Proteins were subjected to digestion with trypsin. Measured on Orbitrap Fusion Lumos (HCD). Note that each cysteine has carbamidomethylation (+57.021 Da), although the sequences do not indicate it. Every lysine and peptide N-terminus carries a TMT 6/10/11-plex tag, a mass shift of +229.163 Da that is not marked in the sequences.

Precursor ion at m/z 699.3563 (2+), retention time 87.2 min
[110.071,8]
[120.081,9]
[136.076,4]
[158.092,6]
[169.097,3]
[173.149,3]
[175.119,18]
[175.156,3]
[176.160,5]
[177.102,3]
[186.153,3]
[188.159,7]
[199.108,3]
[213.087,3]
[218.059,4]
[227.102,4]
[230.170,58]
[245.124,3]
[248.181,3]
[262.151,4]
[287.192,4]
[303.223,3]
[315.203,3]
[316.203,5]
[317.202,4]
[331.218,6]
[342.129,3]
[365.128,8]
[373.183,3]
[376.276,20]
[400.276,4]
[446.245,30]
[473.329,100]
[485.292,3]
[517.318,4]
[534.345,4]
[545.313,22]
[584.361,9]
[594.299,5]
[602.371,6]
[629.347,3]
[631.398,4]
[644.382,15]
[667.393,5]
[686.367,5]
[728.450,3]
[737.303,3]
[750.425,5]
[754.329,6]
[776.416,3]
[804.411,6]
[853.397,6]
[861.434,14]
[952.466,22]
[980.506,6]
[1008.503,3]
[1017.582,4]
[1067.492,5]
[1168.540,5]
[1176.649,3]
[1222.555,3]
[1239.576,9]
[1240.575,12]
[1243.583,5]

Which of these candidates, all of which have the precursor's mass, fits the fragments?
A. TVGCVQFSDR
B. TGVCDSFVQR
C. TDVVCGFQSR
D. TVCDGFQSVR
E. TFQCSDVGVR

C
Matches (b and y ions) = 3 for A, 3 for B, 14 for C, 3 for D and 5 for E.

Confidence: 0.99
Fragment annotation:
175.119	y1+
262.151	y2+
594.299	y5+
754.329	y6+
853.397	y7+
952.466	y8+
1067.492	y9+
331.218	b1+
446.245	b2+
545.313	b3+
644.382	b4+
804.411	b5+
861.434	b6+
1008.503	b7+
158.092	y1-NH3+
245.124	y2-NH3+
373.183	y3-NH3+
737.303	y6-NH3+
303.223	a1+
517.318	a3+
776.416	a5+
980.506	a7+
365.128	internal CGF
120.081	imm. F
230.170	intact tag